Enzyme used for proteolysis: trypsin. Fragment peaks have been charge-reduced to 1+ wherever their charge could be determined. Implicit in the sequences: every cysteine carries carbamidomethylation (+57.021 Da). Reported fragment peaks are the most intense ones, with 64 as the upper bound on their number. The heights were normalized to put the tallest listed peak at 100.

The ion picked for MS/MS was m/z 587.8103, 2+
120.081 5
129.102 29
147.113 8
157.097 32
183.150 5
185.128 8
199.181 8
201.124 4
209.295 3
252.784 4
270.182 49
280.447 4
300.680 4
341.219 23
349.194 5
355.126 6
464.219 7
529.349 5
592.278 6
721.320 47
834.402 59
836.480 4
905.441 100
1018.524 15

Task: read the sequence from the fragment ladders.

In neutral form, the 2+ precursor at m/z 587.8103 has a mass of 1173.606 Da.

y series, read from the C-terminus, starting from water plus a proton (19.018):
y1 147.113: +128.095 = K
y3 349.194: +202.081 = perhaps A + M, or T + T (order unknown)
y4 464.219: +115.025 = D
y5 592.278: +128.059 = Q
y6 721.320: +129.042 = E
y7 834.402: +113.082 = L/I
y8 905.441: +71.039 = A
y9 1018.524: +113.083 = L/I
Remaining mass between the last y ion and MH+: 156.09 = perhaps R, or G + V (order unknown)

The b ladder begins at 1.007 (a proton) and is read from the N-terminus:
b(n) 157.097: +156.090 = perhaps R, or G + V (order unknown)
b(n) 270.182: +113.085 = L/I
b(n) 341.219: +71.037 = A

The steps fix [156.090]LALEQD[202.081]K, where a mass stands for residues that they leave open. Leu and Ile weigh the same, so both are written L.

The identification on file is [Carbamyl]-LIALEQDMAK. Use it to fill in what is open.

156.090: [Carbamyl]-L, 156.090 by calculation
202.081: MA, 202.078 by calculation
The whole peptide comes to 1173.606 Da, against 1173.606 measured.

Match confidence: probable
Fragment ions:
- y1, 147.113
- y3, 349.194
- y4, 464.219
- y5, 592.278
- y6, 721.320
- y7, 834.402
- y8, 905.441
- y9, 1018.524
- b1, 157.097
- b2, 270.182
- b3, 341.219
- y2-NH3, 201.124
- a1, 129.102
- IA internal, 185.128